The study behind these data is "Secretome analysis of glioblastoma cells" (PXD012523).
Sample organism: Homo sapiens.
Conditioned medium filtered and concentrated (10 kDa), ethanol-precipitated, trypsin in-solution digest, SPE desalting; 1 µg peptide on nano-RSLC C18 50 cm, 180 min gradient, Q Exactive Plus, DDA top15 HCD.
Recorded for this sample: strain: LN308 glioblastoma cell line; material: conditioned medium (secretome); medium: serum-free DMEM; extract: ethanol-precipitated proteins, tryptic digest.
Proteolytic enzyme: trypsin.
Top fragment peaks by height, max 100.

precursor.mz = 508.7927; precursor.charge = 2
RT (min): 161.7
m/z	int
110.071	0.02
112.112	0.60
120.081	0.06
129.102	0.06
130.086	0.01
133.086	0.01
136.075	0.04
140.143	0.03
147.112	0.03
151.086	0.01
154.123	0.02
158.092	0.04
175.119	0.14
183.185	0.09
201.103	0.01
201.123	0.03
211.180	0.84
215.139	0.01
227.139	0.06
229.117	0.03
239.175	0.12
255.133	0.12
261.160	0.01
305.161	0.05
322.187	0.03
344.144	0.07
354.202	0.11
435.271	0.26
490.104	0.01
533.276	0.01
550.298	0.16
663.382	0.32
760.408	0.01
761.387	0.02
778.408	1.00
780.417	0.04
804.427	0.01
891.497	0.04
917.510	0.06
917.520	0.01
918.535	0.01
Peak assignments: 175.119: y1; 322.187: y2; 435.271: y3; 550.298: y4; 663.382: y5; 778.408: y6; 891.497: y7; 239.175: b2; 354.202: b3; 158.092: y1-NH3; 305.161: y2-NH3; 533.276: y4-NH3; 761.387: y6-NH3; 211.180: a2; 201.123: internal-LD-CO; 229.117: internal-LD; 261.160: internal-LF; 344.144: internal-DLD; 120.081: imm F
Candidate: [Delta:H(2)C(2)]-VLDLDLFR
Conf.: favoured
Other candidates: nothing close
Neutral mass: 1015.571 Da